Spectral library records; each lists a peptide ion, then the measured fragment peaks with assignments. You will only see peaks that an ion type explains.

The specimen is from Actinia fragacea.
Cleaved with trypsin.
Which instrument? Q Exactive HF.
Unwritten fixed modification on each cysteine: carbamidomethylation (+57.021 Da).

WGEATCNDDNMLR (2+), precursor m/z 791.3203
- mz 159.091; relInt 94; label imm W
- mz 175.118; relInt 43; label y1
- mz 244.107; relInt 44; label b2
- mz 258.107; relInt 11; label int. GEA
- mz 288.202; relInt 17; label y2
- mz 373.148; relInt 36; label b3
- mz 444.185; relInt 13; label b4
- mz 533.283; relInt 40; label y4
- mz 648.311; relInt 34; label y5
- mz 763.336; relInt 28; label y6
- mz 877.377; relInt 56; label y7
- mz 1037.408; relInt 95; label y8
- mz 1138.456; relInt 100; label y9
- mz 1192.467; relInt 14; label y10-NH3
- mz 1209.490; relInt 76; label y10
- mz 1338.524; relInt 15; label y11
- mz 1395.555; relInt 61; label y12
Posterior probability: 90%

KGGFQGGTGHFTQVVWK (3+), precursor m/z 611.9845
- mz 101.071; relInt 14; label imm Q
- mz 110.071; relInt 94; label imm H
- mz 120.081; relInt 49; label imm F
- mz 129.102; relInt 89; label y1-H2O
- mz 130.086; relInt 29; label y1-NH3
- mz 147.112; relInt 42; label y1
- mz 159.091; relInt 100; label imm W
- mz 169.096; relInt 7; label b2-NH3
- mz 285.134; relInt 7; label int. HF
- mz 316.165; relInt 10; label y2-NH3
- mz 333.191; relInt 39; label y2
- mz 464.224; relInt 9; label b10++
- mz 579.274; relInt 7; label b12-H2O++
- mz 579.772; relInt 8; label b12-NH3++
- mz 588.279; relInt 8; label b12++
- mz 643.302; relInt 13; label b13-H2O++
- mz 643.800; relInt 14; label b13-NH3++
- mz 652.309; relInt 23; label b13++
- mz 701.842; relInt 14; label b14++
- mz 751.380; relInt 11; label b15++
- mz 760.431; relInt 9; label y6
- mz 790.376; relInt 11; label b9
- mz 815.898; relInt 6; label y15-H2O++
- mz 907.503; relInt 14; label y7
Posterior probability: 99%

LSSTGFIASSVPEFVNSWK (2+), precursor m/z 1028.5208
- mz 120.081; relInt 10; label imm F
- mz 147.112; relInt 4; label y1
- mz 201.123; relInt 6; label b2
- mz 227.102; relInt 3; label int. PE
- mz 270.144; relInt 5; label b3-H2O
- mz 306.144; relInt 10; label int. TGF
- mz 318.180; relInt 5; label int. GFI
- mz 333.190; relInt 4; label y2
- mz 371.190; relInt 4; label b4-H2O
- mz 374.168; relInt 7; label int. PEF
- mz 393.174; relInt 7; label int. STGF
- mz 419.226; relInt 5; label int. TGFI
- mz 420.222; relInt 6; label y3
- mz 473.237; relInt 6; label int. VPEF
- mz 517.239; relInt 4; label y4-NH3
- mz 534.265; relInt 24; label y4
- mz 565.296; relInt 8; label a6
- mz 575.280; relInt 14; label b6-H2O
- mz 587.279; relInt 6; label int. PEFVN
- mz 593.290; relInt 11; label b6
- mz 633.331; relInt 9; label y5
- mz 674.308; relInt 6; label int. PEFVNS
- mz 678.377; relInt 5; label a7
- mz 688.360; relInt 4; label b7-H2O
- mz 706.372; relInt 5; label b7
- mz 780.400; relInt 15; label y6
- mz 988.483; relInt 3; label y8-H2O
- mz 989.469; relInt 7; label y8-NH3
- mz 1006.494; relInt 100; label y8
- mz 1105.562; relInt 16; label y9
- mz 1192.594; relInt 18; label y10
- mz 1279.627; relInt 34; label y11
- mz 1332.653; relInt 5; label y12-H2O
- mz 1333.648; relInt 6; label y12-H2O isotope
- mz 1350.664; relInt 55; label y12
- mz 1463.748; relInt 19; label y13
- mz 1464.749; relInt 20; label y13 isotope
- mz 1610.811; relInt 4; label y14
- mz 1667.837; relInt 5; label y15
Posterior probability: 99%

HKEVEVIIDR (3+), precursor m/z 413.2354
- mz 102.055; relInt 14; label imm E
- mz 110.071; relInt 44; label imm H
- mz 175.118; relInt 75; label y1
- mz 266.160; relInt 15; label b2
- mz 273.118; relInt 15; label y2-NH3
- mz 290.144; relInt 27; label y2
- mz 361.694; relInt 8; label b6++
- mz 377.190; relInt 11; label b3-H2O
- mz 403.227; relInt 100; label y3
- mz 516.312; relInt 82; label y4
- mz 605.300; relInt 11; label b5-H2O
- mz 615.379; relInt 31; label y5
- mz 623.310; relInt 26; label b5
- mz 704.363; relInt 11; label b6-H2O
- mz 722.376; relInt 17; label b6
Posterior probability: 99%

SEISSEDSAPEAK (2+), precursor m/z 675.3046
- mz 102.055; relInt 11; label imm E
- mz 129.102; relInt 85; label y1-H2O
- mz 130.086; relInt 12; label y1-NH3
- mz 147.112; relInt 36; label y1
- mz 189.086; relInt 45; label a2
- mz 201.123; relInt 25; label y2-NH3
- mz 217.082; relInt 100; label b2
- mz 218.149; relInt 17; label y2
- mz 329.181; relInt 30; label y3-H2O
- mz 444.244; relInt 61; label y4
- mz 717.338; relInt 29; label y7
- mz 933.411; relInt 30; label y9
- mz 1020.446; relInt 78; label y10
Posterior probability: 99%

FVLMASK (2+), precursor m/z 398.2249
- mz 104.053; relInt 2; label imm M
- mz 120.081; relInt 100; label imm F
- mz 129.102; relInt 26; label y1-H2O
- mz 130.086; relInt 12; label y1-NH3
- mz 147.112; relInt 26; label y1
- mz 185.164; relInt 3; label int. VL-CO
- mz 213.159; relInt 3; label int. VL
- mz 216.134; relInt 6; label y2-H2O
- mz 217.136; relInt 6; label int. LM-CO
- mz 219.149; relInt 56; label a2
- mz 234.144; relInt 20; label y2
- mz 245.131; relInt 13; label int. LM
- mz 247.144; relInt 9; label b2
- mz 287.170; relInt 3; label y3-H2O
- mz 305.181; relInt 24; label y3
- mz 316.168; relInt 4; label int. LMA
- mz 436.221; relInt 15; label y4
- mz 531.293; relInt 2; label y5-H2O
- mz 549.305; relInt 41; label y5
- mz 648.373; relInt 8; label y6
Posterior probability: 99%